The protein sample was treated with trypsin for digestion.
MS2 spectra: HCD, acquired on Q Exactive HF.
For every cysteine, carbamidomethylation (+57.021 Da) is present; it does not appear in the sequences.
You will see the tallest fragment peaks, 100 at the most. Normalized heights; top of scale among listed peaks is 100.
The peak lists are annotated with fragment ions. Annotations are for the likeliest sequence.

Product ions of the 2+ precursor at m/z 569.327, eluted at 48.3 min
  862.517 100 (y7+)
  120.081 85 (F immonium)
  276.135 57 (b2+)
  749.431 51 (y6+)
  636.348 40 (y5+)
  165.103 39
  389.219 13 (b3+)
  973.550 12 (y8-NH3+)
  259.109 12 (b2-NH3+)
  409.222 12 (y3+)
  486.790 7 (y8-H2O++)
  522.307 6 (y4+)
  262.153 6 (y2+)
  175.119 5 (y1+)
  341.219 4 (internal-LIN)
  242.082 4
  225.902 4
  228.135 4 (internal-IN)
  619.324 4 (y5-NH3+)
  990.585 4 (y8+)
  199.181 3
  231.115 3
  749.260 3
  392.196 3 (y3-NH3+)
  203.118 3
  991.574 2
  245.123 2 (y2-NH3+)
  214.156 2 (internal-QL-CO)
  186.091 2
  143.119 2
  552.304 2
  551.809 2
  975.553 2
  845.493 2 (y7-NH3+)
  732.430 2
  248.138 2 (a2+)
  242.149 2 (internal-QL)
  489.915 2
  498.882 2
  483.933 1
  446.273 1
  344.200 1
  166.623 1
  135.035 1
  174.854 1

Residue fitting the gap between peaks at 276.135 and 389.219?
Difference 113.084, in line with leucine or isoleucine (L/I) (residue mass 113.084).

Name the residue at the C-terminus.
The residue is arginine (R).

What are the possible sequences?
FQLINIFSR - high

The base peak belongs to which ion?
Ion y7+ is the peak at m/z 862.517: the last 7 residues (LINIFSR), charge 1+.

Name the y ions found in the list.
y1, y2, y3, y4, y5, y6, y7 and y8.

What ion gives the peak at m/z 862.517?
Peak at m/z 862.517, assigned y7+: the last 7 residues (LINIFSR), charge 1+.